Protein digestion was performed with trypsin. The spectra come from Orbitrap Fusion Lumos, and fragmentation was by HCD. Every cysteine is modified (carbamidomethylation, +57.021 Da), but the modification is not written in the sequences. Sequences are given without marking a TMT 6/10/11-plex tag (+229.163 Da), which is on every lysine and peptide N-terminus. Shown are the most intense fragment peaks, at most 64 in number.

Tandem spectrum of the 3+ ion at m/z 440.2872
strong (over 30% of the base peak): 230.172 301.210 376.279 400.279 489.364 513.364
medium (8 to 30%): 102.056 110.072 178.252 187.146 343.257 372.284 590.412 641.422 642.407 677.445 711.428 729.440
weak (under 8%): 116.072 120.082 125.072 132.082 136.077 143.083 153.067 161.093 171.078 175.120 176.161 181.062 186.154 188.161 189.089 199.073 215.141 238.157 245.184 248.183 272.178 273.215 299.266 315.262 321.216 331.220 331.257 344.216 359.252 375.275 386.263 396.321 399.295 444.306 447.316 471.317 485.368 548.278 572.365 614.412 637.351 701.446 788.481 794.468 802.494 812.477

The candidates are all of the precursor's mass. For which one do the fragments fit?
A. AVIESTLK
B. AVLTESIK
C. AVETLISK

Answer: A (AVIESTLK). Matched b and y ions per candidate: 10 for A, 7 for B and 3 for C.

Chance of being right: 0.99
Fragment matches: 102.056: imm. E, 161.093: internal ST-CO, 171.078: internal ST-H2O, 187.146: internal TL-CO, 189.089: internal ST, 215.141: internal TL, 230.172: cleaved tag, 245.184: y2++, 273.215: a1, 301.210: b1, 359.252: y1-NH3, 372.284: a2, 376.279: y1, 400.279: b2, 485.368: a3, 489.364: y2, 513.364: b3, 590.412: y3, 614.412: a4, 642.407: b4, 677.445: y4, 701.446: a5, 711.428: b5-H2O, 729.440: b5, 788.481: y5-H2O, 812.477: b6-H2O